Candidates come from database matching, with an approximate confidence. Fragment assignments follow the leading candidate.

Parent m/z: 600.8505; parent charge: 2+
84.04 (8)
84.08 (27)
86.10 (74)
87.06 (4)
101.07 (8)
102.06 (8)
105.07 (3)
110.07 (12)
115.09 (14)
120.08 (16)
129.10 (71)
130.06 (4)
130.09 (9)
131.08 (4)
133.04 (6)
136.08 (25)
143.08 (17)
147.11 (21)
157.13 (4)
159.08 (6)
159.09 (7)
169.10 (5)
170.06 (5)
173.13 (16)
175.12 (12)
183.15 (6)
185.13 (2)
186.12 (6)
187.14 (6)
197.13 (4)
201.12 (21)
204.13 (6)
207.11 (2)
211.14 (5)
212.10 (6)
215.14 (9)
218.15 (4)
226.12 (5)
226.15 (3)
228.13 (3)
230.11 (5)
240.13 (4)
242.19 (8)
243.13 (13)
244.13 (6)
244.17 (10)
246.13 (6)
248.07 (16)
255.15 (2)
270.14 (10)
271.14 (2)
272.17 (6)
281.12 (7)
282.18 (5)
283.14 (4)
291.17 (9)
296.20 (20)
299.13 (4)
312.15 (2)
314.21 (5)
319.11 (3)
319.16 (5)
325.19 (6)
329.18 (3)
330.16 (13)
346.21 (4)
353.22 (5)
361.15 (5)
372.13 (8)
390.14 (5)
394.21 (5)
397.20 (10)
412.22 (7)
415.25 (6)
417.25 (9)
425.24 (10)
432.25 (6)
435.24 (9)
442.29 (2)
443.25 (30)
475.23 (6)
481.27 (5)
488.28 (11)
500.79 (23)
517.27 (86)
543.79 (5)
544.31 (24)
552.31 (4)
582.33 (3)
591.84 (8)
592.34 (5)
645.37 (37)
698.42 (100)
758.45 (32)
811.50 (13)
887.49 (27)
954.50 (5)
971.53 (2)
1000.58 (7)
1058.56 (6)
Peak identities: y(1)+ +R 175.12, y(5)+ 517.27, y(6)+ +K 645.37, y(7)+ +I 758.45, y(8)+ +E 887.49, y(9)+ +I 1000.58, y(9)++ 500.79, y(10)++ +S 544.31, b(2)+ +LS 201.12, b(3)+ +I 314.21, b(4)+ +E 443.25, y(8)-H2O++ 435.24, b(3)-H2O+ 296.20, b(4)-H2O+ 425.24, a(2)+ 173.13, a(4)+ 415.25, p-H2O++ 591.84, p-NH3++ 592.34, internal SIE-H2O 312.15, internal SIE 330.16, E-H2O immonium 84.04, K-NH3 immonium 84.08, L/I immonium 86.10, E immonium 102.06
Match: LSIEIKPSTGR
Reliability: 99%
Modified residues: none | Elemental formula: C52H93N15O17 | Monoisotopic mass: 1199.6874 Da | Bonds covered: 7 of 10 | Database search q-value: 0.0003 | Residues the ladder does not order: P7-G10

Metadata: The sample was obtained from Nasonia vitripennis. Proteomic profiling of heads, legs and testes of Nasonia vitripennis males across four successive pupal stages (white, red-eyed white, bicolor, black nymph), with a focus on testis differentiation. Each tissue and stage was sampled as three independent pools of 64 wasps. Proteins were digested with trypsin. Measured on Q Exactive HF.